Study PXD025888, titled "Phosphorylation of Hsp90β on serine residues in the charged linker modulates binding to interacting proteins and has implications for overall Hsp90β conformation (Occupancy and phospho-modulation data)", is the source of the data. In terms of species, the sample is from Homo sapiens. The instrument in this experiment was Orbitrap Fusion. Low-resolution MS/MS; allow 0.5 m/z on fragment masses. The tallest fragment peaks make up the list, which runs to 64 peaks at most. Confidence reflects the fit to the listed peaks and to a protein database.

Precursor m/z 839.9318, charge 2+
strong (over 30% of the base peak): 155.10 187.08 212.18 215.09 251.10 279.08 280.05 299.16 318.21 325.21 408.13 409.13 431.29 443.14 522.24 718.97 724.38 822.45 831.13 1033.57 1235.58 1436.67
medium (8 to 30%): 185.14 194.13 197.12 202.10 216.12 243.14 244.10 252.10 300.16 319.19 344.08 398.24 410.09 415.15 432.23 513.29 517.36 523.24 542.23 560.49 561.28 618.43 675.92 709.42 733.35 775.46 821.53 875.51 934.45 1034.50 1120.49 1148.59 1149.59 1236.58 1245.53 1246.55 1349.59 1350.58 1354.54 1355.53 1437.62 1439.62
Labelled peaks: y1 (155.10), y2 (212.18), y3 (325.21), y5 (513.29), y7 (709.42), y8 (875.51), y10 (1033.57), y10(2+) (517.36), y11 (1148.59), y12 (1235.58), y12(2+) (618.43), y13 (1349.59), y14 (1436.67), y14(2+) (718.97), y15(2+) (775.46), b2 (243.14), b13 (1354.54), y2-H2O (194.13), a2 (215.09), prec-H2O(2+) (831.13), y10+i (1034.50), y11+i (1149.59), y12+i (1236.58), b13+i (1355.53), y14+i (1437.62)
Putative peptide: EISNSDGTR(+10)PVGMLGK(+8) (confident, 99%)
Modified residues: a heavy SILAC label on R9 and a heavy SILAC label on K16
Monoisotopic mass: 1677.8475 Da
Share of listed intensity explained: 42%
Backbone bonds with an ion: 12 of 15
Protein's organism: Homo sapiens
Precursor neutral mass: 1677.849 Da